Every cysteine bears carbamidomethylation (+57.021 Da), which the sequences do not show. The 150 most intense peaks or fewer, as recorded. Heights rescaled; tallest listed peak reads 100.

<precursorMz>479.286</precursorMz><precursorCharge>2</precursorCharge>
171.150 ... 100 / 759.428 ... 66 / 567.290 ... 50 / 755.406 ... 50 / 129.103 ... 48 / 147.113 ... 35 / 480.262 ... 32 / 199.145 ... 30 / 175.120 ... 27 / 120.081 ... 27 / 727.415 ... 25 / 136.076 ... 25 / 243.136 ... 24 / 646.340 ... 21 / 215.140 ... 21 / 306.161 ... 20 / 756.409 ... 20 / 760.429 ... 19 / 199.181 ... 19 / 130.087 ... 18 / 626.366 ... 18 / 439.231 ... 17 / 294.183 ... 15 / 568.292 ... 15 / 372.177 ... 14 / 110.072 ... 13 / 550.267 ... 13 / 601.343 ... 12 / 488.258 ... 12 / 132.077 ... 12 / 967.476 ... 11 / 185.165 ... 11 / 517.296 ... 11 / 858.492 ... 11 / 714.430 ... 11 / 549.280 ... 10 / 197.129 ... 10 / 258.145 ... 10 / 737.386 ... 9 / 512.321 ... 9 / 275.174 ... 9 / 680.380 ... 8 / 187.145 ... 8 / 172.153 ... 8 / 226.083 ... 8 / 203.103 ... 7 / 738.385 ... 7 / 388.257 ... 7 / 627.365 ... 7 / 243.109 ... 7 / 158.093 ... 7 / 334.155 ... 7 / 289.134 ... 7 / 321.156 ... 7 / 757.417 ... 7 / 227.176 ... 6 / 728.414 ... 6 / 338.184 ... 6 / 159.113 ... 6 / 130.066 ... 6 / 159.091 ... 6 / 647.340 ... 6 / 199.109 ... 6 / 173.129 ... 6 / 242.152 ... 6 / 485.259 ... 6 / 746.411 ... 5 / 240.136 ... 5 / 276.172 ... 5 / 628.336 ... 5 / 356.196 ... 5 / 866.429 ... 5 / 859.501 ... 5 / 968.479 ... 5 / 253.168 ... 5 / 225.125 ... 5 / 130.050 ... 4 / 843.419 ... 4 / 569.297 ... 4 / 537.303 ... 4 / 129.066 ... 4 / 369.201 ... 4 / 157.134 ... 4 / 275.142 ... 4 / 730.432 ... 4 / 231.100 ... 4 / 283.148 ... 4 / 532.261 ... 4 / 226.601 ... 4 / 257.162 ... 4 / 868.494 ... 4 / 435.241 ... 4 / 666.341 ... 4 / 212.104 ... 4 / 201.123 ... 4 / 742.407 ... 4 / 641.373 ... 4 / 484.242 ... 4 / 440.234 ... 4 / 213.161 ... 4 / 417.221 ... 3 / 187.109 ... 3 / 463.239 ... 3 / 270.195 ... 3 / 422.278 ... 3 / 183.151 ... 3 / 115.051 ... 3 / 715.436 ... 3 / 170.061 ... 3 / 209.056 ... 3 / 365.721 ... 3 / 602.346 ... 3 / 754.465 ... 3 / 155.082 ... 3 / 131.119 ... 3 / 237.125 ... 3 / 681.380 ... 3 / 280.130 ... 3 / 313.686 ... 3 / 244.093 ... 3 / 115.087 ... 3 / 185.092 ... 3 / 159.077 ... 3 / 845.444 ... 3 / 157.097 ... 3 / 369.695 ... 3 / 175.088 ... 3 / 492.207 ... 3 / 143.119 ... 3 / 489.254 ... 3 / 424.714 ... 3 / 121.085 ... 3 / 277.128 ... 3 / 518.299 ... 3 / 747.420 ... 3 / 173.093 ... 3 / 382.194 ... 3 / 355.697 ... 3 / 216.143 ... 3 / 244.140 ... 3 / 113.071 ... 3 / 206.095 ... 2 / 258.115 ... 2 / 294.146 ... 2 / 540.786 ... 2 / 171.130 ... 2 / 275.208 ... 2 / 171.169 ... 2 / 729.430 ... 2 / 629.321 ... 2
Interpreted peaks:
147.113 y1 +K
275.174 y2 +Q
388.257 y3 +L
517.296 y4 +E
646.340 y5 +E
759.428 y6 +L
858.492 y7 +V
199.145 b2 +VV
129.103 y1-H2O
130.087 y1-NH3
257.162 y2-H2O
258.145 y2-NH3
628.336 y5-H2O
629.321 y5-NH3
742.407 y6-NH3
171.150 a2
372.177 LEE internal
485.259 LEEL internal
172.153 a2 M+1
518.299 y4 M+1
647.340 y5 M+1
760.429 y6 M+1
859.501 y7 M+1
Best candidate: VVLEELQK, 99%
Modified residues: none; Formula: C43H76N10O14; Explained intensity: 32%; Bond coverage: 7 of 7; Precursor neutral mass: 956.557 Da

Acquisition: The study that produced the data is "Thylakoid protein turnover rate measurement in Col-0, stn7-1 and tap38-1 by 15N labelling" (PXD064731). The analysed material came from Arabidopsis thaliana. The sample: strain: Col-0; genotype: wild type; treatment: 15N metabolic labelling. Proteolysis: trypsin. Spectra from Orbitrap Exploris 240, fragmentation method HCD.